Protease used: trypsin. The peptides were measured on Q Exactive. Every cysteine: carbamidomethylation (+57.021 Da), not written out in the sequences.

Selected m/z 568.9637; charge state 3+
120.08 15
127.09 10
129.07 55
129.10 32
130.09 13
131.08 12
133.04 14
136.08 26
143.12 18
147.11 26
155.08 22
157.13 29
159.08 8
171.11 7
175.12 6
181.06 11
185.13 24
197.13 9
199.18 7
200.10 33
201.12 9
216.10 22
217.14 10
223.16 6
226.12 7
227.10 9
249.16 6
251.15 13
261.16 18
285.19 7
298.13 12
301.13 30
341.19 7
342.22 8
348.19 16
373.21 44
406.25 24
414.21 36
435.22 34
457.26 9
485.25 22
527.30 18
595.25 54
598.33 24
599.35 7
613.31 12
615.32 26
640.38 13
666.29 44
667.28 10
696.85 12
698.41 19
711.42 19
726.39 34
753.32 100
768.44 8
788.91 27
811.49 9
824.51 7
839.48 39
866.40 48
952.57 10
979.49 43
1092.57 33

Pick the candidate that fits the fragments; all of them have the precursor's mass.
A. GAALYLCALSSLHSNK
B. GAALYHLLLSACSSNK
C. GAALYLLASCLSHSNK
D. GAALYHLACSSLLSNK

It is B, GAALYHLLLSACSSNK.

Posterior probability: 99%
Fragment ions: 129.07 -> b2; 129.10 -> y1-H2O; 130.09 -> y1-NH3; 131.08 -> y2 2+; 133.04 -> imm C(cam); 136.08 -> imm Y; 147.11 -> y1; 157.13 -> internal-AL-CO; 159.08 -> internal-SA; 185.13 -> internal-AL; 200.10 -> b3; 201.12 -> internal-LS; 223.16 -> internal-HL-CO; 251.15 -> internal-HL; 261.16 -> y2; 298.13 -> y5 2+; 301.13 -> internal-YH; 348.19 -> y3; 414.21 -> internal-LYH; 435.22 -> y4; 485.25 -> internal-ALYH; 527.30 -> internal-LYHL; 595.25 -> y5; 613.31 -> b6; 615.32 -> y11 2+; 666.29 -> y6; 667.28 -> y6 isotope; 696.85 -> y12 2+; 726.39 -> b7; 753.32 -> y7; 788.91 -> y14 2+; 811.49 -> a8; 839.48 -> b8; 866.40 -> y8; 952.57 -> b9; 979.49 -> y9; 1092.57 -> y10